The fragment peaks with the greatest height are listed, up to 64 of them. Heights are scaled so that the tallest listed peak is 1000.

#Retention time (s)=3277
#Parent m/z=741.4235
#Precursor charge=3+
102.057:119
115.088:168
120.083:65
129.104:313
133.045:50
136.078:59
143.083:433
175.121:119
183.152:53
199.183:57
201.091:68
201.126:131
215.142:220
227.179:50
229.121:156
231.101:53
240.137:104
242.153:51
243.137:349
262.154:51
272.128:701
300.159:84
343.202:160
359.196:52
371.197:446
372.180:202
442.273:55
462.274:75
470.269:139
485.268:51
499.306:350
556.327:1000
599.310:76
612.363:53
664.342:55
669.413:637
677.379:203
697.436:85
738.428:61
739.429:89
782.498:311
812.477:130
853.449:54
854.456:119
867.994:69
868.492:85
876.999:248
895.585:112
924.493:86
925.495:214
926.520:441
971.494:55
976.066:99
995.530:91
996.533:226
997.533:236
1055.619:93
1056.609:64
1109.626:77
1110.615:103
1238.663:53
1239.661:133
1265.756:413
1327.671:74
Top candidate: AAEVVETEKPIC[Carbamidomethyl]ILLGPQVR
Confidence in the match: 99%
Mods: carbamidomethylation on C12
Monoisotopic mass: 2221.2140 Da
Intensity explained: 64%
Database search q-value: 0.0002
Protein match: PTS sugar transporter subunit IIB (RAK27_09575, A0AAW9JTL8)
Protein positions: 44-63
Interpreted peaks:
556.327  y5+
272.128  b3+
669.413  y6+
371.197  b4+
143.083  b2+
1265.756  y11+
499.306  y4+
782.498  y7+
876.999  y15++
115.088  a2+
343.202  a4+
229.121  internal EV
470.269  b5+
201.126  internal EV-CO
812.477  y14++
175.121  y1+
102.057  E immonium
895.585  y8+
976.066  y17++
1055.619  y9+
868.492  y15-NH3++
697.436  y12++
300.159  internal AEV
599.310  b6+
1327.671  b12+
867.994  y15-H2O++
201.091  internal AE
199.183  internal IL-CO
442.273  a5+
664.342  b12++
231.101  internal ET
359.196  internal TEK
133.045  C(cam) immonium
227.179  internal IL
Probable second peptide in the scan: LEELAADYLSISR (2+, m/z 740.40): b2+ 243.137, y2+ 262.154, b3+ 372.180, y4+ 462.274, b4+ 485.268, y6+ 738.428, y7+ 853.449, y8+ 924.493, y9+ 995.530

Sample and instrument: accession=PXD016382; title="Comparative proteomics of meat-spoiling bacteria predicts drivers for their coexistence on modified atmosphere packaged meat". Experimental condition: material: bacterial cells; medium: meat simulation medium; time: exponential growth phase. The digesting enzyme was trypsin. MS instrument: Q Exactive HF-X | fragmentation: HCD.